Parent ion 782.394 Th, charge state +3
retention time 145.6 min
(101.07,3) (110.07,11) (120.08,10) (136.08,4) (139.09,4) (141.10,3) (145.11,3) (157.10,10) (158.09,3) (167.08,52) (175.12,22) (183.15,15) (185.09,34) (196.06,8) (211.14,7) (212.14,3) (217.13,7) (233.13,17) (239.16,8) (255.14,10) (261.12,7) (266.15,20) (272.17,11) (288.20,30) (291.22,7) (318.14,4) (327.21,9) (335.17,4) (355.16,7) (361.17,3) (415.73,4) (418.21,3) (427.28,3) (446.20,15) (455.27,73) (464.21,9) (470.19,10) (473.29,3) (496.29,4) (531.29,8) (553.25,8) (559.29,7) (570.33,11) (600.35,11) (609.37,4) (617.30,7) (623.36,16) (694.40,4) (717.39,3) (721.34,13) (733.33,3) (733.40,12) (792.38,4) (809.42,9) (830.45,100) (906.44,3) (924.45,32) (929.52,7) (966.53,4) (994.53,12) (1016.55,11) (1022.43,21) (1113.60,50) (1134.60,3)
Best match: [iTRAQ4plex]-IS[Phospho]QPAADDPLPSVPYGQLPR, high, 99%
PTMs: an iTRAQ 4-plex tag on the N-terminus and phosphorylation on S2 | Formula: C99[13C]3H162N26[15N]O34P | Monoisotopic mass: 2344.1586 Da | Explained intensity: 77% | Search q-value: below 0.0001 | Protein match: Caskin-2 (Caskin2, Q8VHK1) | Taxon: Mus musculus | Observed mass: 2344.160 Da
Assigned peaks:
101.07 immonium Q
136.08 immonium Y
145.11 tag ion
157.10 int PS-CO
158.09 y1-NH3
167.08 int PS-H2O
175.12 y1
183.15 int PL-CO
185.09 int PS
211.14 int PL
233.13 int PY-CO
255.14 y2-NH3
261.12 int PY
272.17 y2
318.14 int PYG
327.21 b2-H3PO4
355.16 int PAAD
415.73 y7 2+
446.20 int PYGQ
455.27 b3-H3PO4
470.19 int PAADD
496.29 y4-NH3
553.25 b3
559.29 int PYGQL
570.33 y5
623.36 b5-H3PO4
694.40 b6-H3PO4
721.34 b5
733.40 y6
792.38 b6
809.42 b7-H3PO4
830.45 y7
924.45 b8-H3PO4
929.52 y8
1016.55 y9
1022.43 b8
1113.60 y10
1134.60 b10-H3PO4

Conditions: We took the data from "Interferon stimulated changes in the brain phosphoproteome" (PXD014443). Taxonomy: Mus musculus. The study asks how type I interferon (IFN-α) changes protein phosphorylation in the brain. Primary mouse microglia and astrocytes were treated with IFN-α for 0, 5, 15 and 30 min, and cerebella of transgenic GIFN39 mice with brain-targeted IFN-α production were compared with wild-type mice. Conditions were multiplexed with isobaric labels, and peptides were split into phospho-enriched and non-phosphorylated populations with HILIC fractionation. Digest: trypsin. Run on Q Exactive.